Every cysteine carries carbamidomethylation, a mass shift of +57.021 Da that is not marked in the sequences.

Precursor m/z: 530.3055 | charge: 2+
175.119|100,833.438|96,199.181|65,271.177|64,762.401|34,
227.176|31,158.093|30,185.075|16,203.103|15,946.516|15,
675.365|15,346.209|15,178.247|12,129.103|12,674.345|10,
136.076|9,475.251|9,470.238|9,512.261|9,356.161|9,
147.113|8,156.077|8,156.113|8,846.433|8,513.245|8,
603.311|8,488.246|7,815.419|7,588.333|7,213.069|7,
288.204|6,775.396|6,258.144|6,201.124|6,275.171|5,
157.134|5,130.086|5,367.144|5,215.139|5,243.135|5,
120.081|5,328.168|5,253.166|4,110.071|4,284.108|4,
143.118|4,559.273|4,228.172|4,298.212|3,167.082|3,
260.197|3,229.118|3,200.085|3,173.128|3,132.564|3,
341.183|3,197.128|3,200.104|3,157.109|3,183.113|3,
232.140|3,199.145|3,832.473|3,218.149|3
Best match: LLASSLEAQK
P(correct): 0.99
Lower-ranked matches: none
Mods: none | Calculated mass: 1058.5972 Da | Mass error: -0.7 ppm | Intensity explained: 46% | Bond coverage: 9 of 9 | Observed mass: 1058.596 Da
Fragment annotation:
| m/z | ion |
|---|---|
| 147.113 | y1 |
| 275.171 | y2 |
| 346.209 | y3 |
| 475.251 | y4 |
| 588.333 | y5 |
| 675.365 | y6 |
| 762.401 | y7 |
| 833.438 | y8 |
| 946.516 | y9 |
| 227.176 | b2 |
| 298.212 | b3 |
| 129.103 | y1-H2O |
| 130.086 | y1-NH3 |
| 258.144 | y2-NH3 |
| 815.419 | y8-H2O |
| 199.181 | a2 |
| 173.128 | int(SL-CO) |
| 183.113 | int(SL-H2O) |
| 200.104 | int(AQ) |
| 201.124 | int(SL) |
| 215.139 | int(LE-CO) |
| 243.135 | int(LE) |

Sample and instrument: Material from Moorella thermoacetica ATCC 39073 was analysed. The sample: strain: ATCC 39073. The enzyme used for digestion was trypsin. The mass spectrometer used was Orbitrap Fusion Lumos, with HCD as the fragmentation method.